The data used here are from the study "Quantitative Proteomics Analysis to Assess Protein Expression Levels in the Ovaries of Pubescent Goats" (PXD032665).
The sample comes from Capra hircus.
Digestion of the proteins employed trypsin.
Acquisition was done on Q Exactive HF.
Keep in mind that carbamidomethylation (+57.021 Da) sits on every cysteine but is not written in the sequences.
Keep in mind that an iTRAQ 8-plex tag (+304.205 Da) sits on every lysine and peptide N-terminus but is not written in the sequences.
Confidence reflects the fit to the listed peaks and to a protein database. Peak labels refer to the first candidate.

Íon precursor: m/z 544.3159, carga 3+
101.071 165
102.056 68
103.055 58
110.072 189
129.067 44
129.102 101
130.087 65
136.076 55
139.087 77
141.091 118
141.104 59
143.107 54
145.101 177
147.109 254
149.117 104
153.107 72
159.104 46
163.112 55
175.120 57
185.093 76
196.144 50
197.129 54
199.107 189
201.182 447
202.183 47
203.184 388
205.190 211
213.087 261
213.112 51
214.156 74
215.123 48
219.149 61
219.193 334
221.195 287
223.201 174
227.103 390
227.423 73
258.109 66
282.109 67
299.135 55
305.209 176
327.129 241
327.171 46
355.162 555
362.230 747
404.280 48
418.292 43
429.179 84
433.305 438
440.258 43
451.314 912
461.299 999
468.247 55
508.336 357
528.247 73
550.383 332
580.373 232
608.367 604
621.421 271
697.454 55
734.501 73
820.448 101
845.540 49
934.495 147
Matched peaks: y1 +K 451.314, y2 +V 550.383, y3 +F 697.454, b1 +G 362.230, b2 +V 461.299, b3 +F 608.367, b5 +PD 820.448, b6 +N 934.495, a2 433.305, a3 580.373, internal-PDN 327.129, cleaved tag 305.209
Putative peptide: GVFPDNFVK
How sure: 99%
Mods: only the fixed ones
Calculated mass: 1629.9340 Da
Error: -5.0 ppm
Bond coverage: 7 of 8
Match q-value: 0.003
Organism: Capra hircus
Observed mass: 1629.926 Da